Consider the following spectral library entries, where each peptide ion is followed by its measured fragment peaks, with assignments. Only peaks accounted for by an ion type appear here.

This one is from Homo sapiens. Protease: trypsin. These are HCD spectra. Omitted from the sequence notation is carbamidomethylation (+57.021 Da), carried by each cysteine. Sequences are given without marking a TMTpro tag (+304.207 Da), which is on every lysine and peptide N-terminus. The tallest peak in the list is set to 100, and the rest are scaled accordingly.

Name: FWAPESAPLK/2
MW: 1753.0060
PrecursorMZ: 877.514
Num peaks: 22
120.0808 6 imm. F
227.1026 5 internal PE
305.2151 27 cleaved tag
385.1720 4 internal APES
424.2891 24 a1
451.3212 71 y1
452.2842 70 b1
564.4050 20 y2
610.3682 21 a2
638.3628 60 b2
661.4575 100 y3
681.4050 12 a3
709.3998 75 b3
732.4952 17 y4
819.5263 17 y5
935.4959 10 b5
1022.5266 14 b6
1045.6218 55 y7
1075.5551 6 b7-H2O
1093.5643 14 b7
1116.6588 13 y8
1302.7429 5 y9
Reliability: 0.99